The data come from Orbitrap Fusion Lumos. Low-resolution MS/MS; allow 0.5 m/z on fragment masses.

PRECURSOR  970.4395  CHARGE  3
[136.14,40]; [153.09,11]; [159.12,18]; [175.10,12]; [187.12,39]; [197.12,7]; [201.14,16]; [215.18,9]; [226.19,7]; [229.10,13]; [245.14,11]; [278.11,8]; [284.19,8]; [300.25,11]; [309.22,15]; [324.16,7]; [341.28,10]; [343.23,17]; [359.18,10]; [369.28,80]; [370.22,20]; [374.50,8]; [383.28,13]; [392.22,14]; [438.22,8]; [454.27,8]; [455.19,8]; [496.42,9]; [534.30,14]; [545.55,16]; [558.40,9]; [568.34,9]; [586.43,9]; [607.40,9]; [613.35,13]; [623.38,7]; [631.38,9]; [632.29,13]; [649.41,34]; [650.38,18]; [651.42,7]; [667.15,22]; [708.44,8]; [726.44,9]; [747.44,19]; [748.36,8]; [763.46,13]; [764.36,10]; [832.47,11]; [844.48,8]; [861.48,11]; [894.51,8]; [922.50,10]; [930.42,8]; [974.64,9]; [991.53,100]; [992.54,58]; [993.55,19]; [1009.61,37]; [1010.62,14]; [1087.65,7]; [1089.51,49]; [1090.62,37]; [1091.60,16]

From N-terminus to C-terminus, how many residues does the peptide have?
It contains 27 residues.

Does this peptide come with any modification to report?
Yes, it is modified: phosphorylation on S24.

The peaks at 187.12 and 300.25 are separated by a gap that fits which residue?
Peak-to-peak difference 113.13; matches leucine or isoleucine (L/I), residue mass 113.08.

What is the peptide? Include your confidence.
SVLTAGGVSGEELDENYVPMNPNS(ph)PPR
Match probability: 99%

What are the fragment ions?
136.14 imm(Y)
159.12 a2
175.10 y1
187.12 b2
300.25 b3
369.28 y3
370.22 y3+i
374.50 y6^2
383.28 b4-18
438.22 y4-98
454.27 b5-18
496.42 y9-98^2
558.40 a7
568.34 b7-18
586.43 b7
632.29 y5-18
649.41 y6-98 or b14-18^2
650.38 y5
651.42 y5+i
747.44 y6
748.36 y6+i
763.46 y7-98
844.48 y7-17
861.48 y7
894.51 y8-98
991.53 y9-98
1087.65 b12
1089.51 y9
1090.62 y9+i

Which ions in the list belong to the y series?
y1, y3, y5, y6, y7 and y9.

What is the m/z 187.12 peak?
m/z 187.12 corresponds to b2, i.e. the first 2 residues (SV), charge 1+.